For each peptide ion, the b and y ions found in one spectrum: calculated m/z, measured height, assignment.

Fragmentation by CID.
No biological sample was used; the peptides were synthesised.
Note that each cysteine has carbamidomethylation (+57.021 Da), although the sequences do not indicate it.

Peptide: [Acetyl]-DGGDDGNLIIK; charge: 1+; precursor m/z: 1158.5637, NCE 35
373.281 3 = y3, 387.115 1 = b4, 486.365 4 = y4
559.163 3 = b6, 600.408 1 = y5, 657.429 61 = y6
673.206 8 = b7, 772.456 37 = y7, 786.290 100 = b8
887.483 4 = y8, 899.374 6 = b9, 944.505 4 = y9
1001.526 84 = y10, 1012.458 2 = b10

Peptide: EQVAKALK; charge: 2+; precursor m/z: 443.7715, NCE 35
147.113 34 = y1, 230.168 1 = y4++, 258.108 26 = b2
260.197 20 = y2, 278.658 5 = b5++, 314.177 5 = b6++
315.221 21 = y6++, 331.234 59 = y3, 357.177 17 = b3
370.719 25 = b7++, 379.250 34 = y7++, 428.214 9 = b4
459.329 32 = y4, 530.366 94 = y5, 556.309 36 = b5
627.346 20 = b6, 629.434 100 = y6, 740.430 38 = b7
757.493 9 = y7

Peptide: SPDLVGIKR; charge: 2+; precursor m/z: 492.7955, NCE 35
175.119 18 = y1, 185.092 7 = b2, 286.698 6 = y5++
300.119 38 = b3, 303.214 11 = y2, 343.240 9 = y6++
400.753 42 = y7++, 413.203 27 = b4, 416.298 9 = y3
449.279 47 = y8++, 473.319 100 = y4, 512.271 13 = b5
569.293 3 = b6, 572.388 69 = y5, 682.377 5 = b7
685.472 31 = y6, 800.499 21 = y7, 810.472 2 = b8

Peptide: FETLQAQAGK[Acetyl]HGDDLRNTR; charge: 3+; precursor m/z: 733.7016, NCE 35
277.118 10 = b2, 330.201 21 = y5++, 378.166 11 = b3
387.714 8 = y6++, 390.210 2 = y3, 445.228 4 = y7++
473.739 14 = y8++, 491.250 3 = b4, 542.268 13 = y9++
558.788 1 = b10++, 619.309 4 = b5, 627.321 5 = y10++
655.832 19 = y11++, 659.395 8 = y5, 690.346 5 = b6
691.350 36 = y12++, 713.341 3 = b13++, 755.379 17 = y13++
774.422 7 = y6, 790.898 100 = y14++, 818.404 2 = b7
854.927 42 = y15++, 889.449 3 = y7, 911.469 40 = y16++
961.993 92 = y17++, 962.469 15 = b17++, 1026.515 7 = y18++
1253.627 2 = b11, 1425.676 2 = b13, 1540.703 4 = b14

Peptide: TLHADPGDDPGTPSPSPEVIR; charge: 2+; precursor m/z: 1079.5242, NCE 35
352.198 5 = b3, 387.271 2 = y3, 423.235 4 = b4
538.262 40 = b5, 538.736 11 = b11++, 541.796 1 = y10++
613.367 5 = y5, 618.833 2 = y12++, 637.786 2 = b13++
692.336 2 = b7, 700.399 2 = y6, 733.860 2 = y14++
762.370 1 = y15++, 773.344 1 = b16++, 797.452 8 = y7
807.363 17 = b8, 810.897 6 = y16++, 868.410 3 = y17++
884.484 2 = y8, 903.929 4 = y18++, 922.390 62 = b9
935.926 2 = b19++, 972.458 32 = y19++, 981.536 28 = y9
992.468 1 = b20++, 1019.443 4 = b10, 1029.000 3 = y20++
1139.605 3 = y11, 1177.512 11 = b12, 1236.658 100 = y12
1274.565 1 = b13, 1351.685 20 = y13, 1361.597 3 = b14
1466.712 3 = y14, 1523.734 2 = y15, 1545.682 2 = b16
1620.786 45 = y16, 1735.813 5 = y17, 1806.850 3 = y18
1983.929 2 = b20

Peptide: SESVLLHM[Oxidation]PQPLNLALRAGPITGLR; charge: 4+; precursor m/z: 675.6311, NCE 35
217.082 3 = b2, 304.114 1 = b3, 516.266 1 = b5
521.323 13 = y15+++, 562.849 4 = y11++, 564.009 3 = y16+++
569.782 19 = b10++, 596.360 7 = y17+++, 618.308 1 = b11++
619.391 3 = y12++, 629.350 1 = b6, 645.372 3 = y18+++
656.409 1 = y6, 691.058 21 = y19+++, 732.954 3 = y14++
781.480 100 = y15++, 784.468 1 = y8, 788.414 3 = b14++
799.470 22 = y22+++, 823.932 4 = b15++, 894.036 10 = y17++
913.445 3 = b8, 967.554 1 = y18++, 1138.556 3 = b10

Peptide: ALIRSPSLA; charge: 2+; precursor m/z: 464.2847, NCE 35
185.128 15 = b2, 203.139 6 = y2, 298.213 5 = b3
319.703 1 = b6++, 363.219 12 = b7++, 372.224 6 = y7++
387.224 6 = y4, 419.761 100 = b8++, 428.766 6 = y8++
454.314 38 = b4, 474.256 6 = y5, 541.346 7 = b5
630.357 16 = y6, 638.398 2 = b6, 725.430 31 = b7
743.441 37 = y7, 838.515 7 = b8